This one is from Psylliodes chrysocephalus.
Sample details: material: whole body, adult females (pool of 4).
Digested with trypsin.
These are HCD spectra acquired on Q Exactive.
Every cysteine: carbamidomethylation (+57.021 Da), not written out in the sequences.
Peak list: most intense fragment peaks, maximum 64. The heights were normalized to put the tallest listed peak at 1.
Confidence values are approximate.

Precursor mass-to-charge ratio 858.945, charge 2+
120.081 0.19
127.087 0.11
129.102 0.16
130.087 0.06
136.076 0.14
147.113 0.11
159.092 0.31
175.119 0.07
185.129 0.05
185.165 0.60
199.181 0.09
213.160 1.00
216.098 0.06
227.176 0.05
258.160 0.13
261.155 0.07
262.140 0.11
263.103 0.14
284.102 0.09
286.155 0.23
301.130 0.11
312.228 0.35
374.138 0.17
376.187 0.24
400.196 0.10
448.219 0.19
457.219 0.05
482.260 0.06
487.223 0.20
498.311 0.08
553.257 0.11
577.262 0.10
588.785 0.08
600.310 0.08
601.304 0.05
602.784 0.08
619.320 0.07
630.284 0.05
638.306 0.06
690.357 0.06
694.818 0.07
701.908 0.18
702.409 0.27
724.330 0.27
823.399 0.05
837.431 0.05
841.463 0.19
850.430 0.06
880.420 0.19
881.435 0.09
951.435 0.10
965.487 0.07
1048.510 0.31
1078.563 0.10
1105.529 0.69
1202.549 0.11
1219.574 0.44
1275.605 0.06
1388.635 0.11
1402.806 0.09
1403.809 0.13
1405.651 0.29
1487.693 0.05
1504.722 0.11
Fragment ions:
  213.160 b2
  1105.529 y10
  185.165 a2
  1219.574 y11
  312.228 b3
  1048.510 y9
  159.092 imm. W
  1405.651 y12
  724.330 y5
  376.187 internal VFE
  286.155 internal VW
  120.081 imm. F
  880.420 y7
  448.219 y3
  129.102 y1-H2O
  258.160 internal VW-CO
  301.130 internal WN
  147.113 y1
  262.140 y2
  1388.635 y12-NH3
  1504.722 y13
  1202.549 y11-NH3
  577.262 y4
  400.196 internal VWN
  498.311 b4
  694.818 y12-NH3²⁺
  850.430 prec-NH3²⁺
  130.087 y1-NH3
  823.399 y6
  1487.693 y13-NH3
  457.219 internal VWNG
Best match: VIVWNGPAGVFEWDK
How sure: almost certain, 99%
Chemical formula: C83H117N19O21
Theoretical neutral mass: 1715.8671 Da
Bonds covered: 12 of 14
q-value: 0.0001
Source protein: Phosphoglycerate kinase (PSYICH_LOCUS6511, A0A9P0CTV7)
Residues: 331-345
Precursor neutral mass: 1715.875 Da